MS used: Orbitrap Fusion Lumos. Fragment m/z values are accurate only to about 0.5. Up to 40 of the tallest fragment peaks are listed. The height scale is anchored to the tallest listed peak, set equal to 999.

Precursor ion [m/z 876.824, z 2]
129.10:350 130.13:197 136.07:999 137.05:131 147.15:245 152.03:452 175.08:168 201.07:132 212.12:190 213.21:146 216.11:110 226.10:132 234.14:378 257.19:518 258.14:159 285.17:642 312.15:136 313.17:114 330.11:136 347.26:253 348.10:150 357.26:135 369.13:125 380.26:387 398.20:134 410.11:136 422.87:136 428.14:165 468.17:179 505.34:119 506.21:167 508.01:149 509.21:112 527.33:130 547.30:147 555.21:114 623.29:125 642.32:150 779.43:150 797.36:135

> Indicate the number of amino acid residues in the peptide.
Number of residues: 14.

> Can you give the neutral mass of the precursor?
1751.633 Da, where the mass equals 2 times (m/z − 1.00728).

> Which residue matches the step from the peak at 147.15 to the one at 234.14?
Peak-to-peak difference 86.99; matches serine (S), residue mass 87.03.

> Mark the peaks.
129.10 y1-H2O
147.15 y1
234.14 y2
257.19 a2
285.17 b2
347.26 y3
380.26 b3-H2O
398.20 b3
527.33 b4
547.30 y5
642.32 b5

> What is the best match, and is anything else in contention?
HFLEDS[Phospho]S[Phospho]DDAELSK, 99%

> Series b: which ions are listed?
b2, b3, b4 and b5.

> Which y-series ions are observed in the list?
y1, y2, y3 and y5.

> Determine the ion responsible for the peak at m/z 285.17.
m/z 285.17 = b2; the first 2 residues (HF), charge 1+.